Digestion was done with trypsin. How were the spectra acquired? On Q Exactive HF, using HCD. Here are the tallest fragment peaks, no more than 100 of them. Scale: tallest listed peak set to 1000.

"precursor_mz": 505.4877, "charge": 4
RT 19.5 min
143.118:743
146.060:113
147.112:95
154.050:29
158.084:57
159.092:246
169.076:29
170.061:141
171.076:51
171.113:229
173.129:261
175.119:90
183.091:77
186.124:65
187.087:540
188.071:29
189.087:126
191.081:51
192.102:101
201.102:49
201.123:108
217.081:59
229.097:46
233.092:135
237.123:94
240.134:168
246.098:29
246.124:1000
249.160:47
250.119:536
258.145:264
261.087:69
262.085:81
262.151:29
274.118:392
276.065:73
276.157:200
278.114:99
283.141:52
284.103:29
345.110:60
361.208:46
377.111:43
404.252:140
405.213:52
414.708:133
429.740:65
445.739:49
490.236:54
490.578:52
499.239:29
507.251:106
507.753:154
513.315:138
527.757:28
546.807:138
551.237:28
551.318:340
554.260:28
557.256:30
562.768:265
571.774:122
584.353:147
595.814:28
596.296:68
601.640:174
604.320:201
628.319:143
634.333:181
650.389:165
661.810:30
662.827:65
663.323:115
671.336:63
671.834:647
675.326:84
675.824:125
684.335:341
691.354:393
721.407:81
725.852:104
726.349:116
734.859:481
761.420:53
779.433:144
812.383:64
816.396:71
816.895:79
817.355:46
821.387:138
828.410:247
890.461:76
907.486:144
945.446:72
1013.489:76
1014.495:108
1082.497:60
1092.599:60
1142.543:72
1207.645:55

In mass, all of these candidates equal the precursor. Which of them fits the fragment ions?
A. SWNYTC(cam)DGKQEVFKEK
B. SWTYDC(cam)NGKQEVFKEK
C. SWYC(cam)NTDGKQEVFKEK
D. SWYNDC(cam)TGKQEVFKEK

SWNYTC(cam)DGKQEVFKEK, listed as A.

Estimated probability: 99%
Annotated peaks:
y1: 147.112
immonium W: 159.092
a2: 246.124
y2-H2O: 258.145
b2: 274.118
y2: 276.157
TC(cam)D internal: 377.111
y3: 404.252
FKE internal: 405.213
y7-NH3++: 445.739
y12+++: 490.236
y9++: 546.807
y4: 551.318
y10-NH3++: 595.814
y10++: 604.320
y5: 650.389
y11-H2O++: 675.326
y11-NH3++: 675.824
y11++: 684.335
y12-H2O++: 725.852
y12-NH3++: 726.349
y12++: 734.859
y6-H2O: 761.420
y6: 779.433
y13++: 816.396
y13++ 13C: 816.895
y7-NH3: 890.461
y7: 907.486
y9: 1092.599
y10: 1207.645
Probable second peptide in the scan: AVSLQGQHGPFQSR (3+), giving b2 171.113, y1 175.119, y2 262.151, y5 634.333, y6 691.354, y7 828.410, y9 1013.489